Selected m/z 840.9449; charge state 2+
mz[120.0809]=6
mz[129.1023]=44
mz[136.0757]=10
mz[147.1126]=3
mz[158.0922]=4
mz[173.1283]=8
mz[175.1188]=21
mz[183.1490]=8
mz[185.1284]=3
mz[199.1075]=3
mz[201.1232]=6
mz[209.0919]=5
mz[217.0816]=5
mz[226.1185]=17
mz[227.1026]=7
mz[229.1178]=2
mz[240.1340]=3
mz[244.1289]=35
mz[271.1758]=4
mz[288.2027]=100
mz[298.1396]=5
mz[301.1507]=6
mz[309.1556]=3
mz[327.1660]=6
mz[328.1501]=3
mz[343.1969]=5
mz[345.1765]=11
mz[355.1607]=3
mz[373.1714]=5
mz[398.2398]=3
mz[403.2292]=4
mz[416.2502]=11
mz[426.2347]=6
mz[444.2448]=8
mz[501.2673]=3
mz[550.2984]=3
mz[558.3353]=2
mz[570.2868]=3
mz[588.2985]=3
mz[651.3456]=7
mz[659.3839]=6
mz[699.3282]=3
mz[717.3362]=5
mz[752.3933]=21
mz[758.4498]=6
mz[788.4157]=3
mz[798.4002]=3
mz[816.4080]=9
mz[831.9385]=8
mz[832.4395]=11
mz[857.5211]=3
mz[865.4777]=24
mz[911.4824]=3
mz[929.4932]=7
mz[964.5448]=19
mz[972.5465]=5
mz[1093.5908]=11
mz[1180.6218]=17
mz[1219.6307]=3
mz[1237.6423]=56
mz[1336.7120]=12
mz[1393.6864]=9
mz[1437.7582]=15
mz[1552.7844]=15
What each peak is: 175.1188: y(1), 288.2027: y(2), 403.2292: y(3), 550.2984: y(4), 651.3456: y(5), 752.3933: y(6), 865.4777: y(7), 964.5448: y(8), 1093.5908: y(9), 1180.6218: y(10), 1237.6423: y(11), 1336.7120: y(12), 1437.7582: y(13), 1552.7844: y(14), 244.1289: b(2), 345.1765: b(3), 444.2448: b(4), 501.2673: b(5), 588.2985: b(6), 717.3362: b(7), 816.4080: b(8), 929.4932: b(9), 1393.6864: b(13), 158.0922: y(1)-NH3, 271.1758: y(2)-NH3, 1219.6307: y(11)-H2O, 226.1185: b(2)-H2O, 227.1026: b(2)-NH3, 327.1660: b(3)-H2O, 328.1501: b(3)-NH3, 426.2347: b(4)-H2O, 570.2868: b(6)-H2O, 699.3282: b(7)-H2O, 798.4002: b(8)-H2O, 911.4824: b(9)-H2O, 416.2502: a(4), 788.4157: a(8), 831.9385: p-H2O++, 173.1283: int TV-CO, 201.1232: int TV, 217.0816: int DT, 229.1178: int EV, 373.1714: int DTVG, 120.0809: imm F, 832.4395: p-H2O++ isotope
Potential peptides:
  KDTVGSEVITTFDLR, 0.99
Mods: none
Monoisotopic mass: 1679.8730 Da
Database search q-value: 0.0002
Source protein: S-ribosylhomocysteine lyase (luxS, C7GD57)
Residues the ladder does not order: none

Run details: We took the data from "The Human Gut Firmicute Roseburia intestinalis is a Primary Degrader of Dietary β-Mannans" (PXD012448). In terms of species, the sample is from Roseburia intestinalis L1-82. The peptides result from digestion with trypsin. Spectra from Q Exactive, fragmentation method HCD.